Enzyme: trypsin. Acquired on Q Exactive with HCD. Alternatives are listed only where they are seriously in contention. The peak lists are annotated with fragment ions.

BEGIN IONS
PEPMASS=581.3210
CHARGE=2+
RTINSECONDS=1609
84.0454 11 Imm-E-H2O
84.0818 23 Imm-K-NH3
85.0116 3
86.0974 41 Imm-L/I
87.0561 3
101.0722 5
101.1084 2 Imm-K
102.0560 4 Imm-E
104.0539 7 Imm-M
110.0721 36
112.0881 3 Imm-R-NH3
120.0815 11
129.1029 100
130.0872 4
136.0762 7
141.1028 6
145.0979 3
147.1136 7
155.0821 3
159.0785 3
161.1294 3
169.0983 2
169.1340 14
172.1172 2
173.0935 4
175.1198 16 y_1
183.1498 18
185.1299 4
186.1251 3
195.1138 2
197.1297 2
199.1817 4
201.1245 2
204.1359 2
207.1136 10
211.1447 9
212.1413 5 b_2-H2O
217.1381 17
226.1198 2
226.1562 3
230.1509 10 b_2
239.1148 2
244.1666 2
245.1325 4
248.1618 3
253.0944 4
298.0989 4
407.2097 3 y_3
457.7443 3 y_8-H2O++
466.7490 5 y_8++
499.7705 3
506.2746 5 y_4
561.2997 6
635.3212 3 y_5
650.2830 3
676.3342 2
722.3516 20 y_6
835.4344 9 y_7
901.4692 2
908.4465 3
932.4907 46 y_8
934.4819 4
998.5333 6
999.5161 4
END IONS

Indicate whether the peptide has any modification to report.
No.

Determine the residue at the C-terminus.
That is arginine (R).

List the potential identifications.
TKPLSEVMTR
ID confidence: 0.99

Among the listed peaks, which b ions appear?
b2.

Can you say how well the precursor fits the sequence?
A theoretical m/z of 581.3184 puts the error at +4.4 ppm.

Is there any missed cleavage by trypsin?
No, none.

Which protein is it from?
Inosine-5'-monophosphate dehydrogenase (guaB, Q1PUU5, Kuenenia stuttgartiensis), residues 165 to 174.